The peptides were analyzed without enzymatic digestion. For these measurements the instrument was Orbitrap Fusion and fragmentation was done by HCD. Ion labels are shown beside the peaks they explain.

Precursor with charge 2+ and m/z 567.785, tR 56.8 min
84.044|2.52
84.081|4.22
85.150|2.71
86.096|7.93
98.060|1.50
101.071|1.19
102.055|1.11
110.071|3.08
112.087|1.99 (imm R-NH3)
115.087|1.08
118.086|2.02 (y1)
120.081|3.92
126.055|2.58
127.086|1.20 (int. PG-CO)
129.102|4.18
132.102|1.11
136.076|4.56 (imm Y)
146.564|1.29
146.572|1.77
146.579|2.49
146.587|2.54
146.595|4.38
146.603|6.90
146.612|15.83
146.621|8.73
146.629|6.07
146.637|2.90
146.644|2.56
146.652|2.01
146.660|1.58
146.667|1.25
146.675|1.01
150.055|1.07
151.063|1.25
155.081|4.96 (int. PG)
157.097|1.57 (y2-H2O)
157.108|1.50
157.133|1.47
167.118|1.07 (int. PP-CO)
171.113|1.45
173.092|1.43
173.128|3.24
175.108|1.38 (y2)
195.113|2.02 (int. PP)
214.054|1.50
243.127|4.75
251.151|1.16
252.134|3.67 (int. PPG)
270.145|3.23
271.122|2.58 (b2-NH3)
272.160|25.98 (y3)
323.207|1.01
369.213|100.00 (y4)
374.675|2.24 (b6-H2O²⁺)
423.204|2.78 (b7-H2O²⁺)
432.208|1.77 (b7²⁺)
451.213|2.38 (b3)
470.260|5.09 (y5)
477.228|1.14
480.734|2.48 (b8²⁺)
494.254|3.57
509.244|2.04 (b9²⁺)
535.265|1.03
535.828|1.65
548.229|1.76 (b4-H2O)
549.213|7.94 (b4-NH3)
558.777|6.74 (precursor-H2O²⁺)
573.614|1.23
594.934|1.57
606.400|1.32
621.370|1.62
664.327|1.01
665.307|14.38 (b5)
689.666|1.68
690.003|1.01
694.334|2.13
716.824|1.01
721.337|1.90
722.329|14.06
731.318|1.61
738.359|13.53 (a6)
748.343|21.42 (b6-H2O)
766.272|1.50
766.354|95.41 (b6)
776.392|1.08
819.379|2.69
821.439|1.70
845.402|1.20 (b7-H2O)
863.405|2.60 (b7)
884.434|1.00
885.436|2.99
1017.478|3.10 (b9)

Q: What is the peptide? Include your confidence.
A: RMYDVTPPGV [secure, 99%]